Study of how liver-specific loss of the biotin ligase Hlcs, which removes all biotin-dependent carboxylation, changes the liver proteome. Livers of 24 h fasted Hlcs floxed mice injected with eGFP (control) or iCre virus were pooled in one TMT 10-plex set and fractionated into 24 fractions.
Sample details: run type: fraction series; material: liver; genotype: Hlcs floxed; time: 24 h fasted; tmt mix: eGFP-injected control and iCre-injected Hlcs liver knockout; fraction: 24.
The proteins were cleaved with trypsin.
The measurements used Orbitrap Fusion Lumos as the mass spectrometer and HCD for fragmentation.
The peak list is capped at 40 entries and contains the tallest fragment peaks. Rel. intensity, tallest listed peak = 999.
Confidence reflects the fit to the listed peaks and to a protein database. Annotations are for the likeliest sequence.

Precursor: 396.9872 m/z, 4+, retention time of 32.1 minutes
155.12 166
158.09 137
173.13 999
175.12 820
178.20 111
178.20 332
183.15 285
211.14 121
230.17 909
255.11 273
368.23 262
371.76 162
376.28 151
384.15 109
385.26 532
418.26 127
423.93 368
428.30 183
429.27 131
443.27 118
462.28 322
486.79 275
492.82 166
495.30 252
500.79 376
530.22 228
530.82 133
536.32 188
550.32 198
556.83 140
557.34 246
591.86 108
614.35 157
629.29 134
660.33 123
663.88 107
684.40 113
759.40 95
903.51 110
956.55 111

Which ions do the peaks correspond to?
  158.09 y1-NH3
  173.13 a2
  175.12 y1
  183.15 int PI-CO
  211.14 int PI
  230.17 whole tag
  368.23 y3-NH3
  371.76 y4²⁺
  385.26 y3
  423.93 y8³⁺
  428.30 y5²⁺
  462.28 y9³⁺
  492.82 y6²⁺
  495.30 y10³⁺
  530.22 int DREE
  557.34 y7²⁺
  684.40 y9-NH3²⁺

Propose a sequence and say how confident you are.
TVDREELK(tmt)PIR, 99%

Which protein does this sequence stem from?
Carnitine O-palmitoyltransferase 1, liver isoform (Cpt1a, P97742), residues 285 to 295.

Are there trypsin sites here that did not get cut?
Uncut after R4; total 1.

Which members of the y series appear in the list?
y1, y3, y4, y5, y6, y7, y8, y9 and y10.

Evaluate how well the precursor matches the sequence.
Computed m/z 396.9872, giving -0.1 ppm error.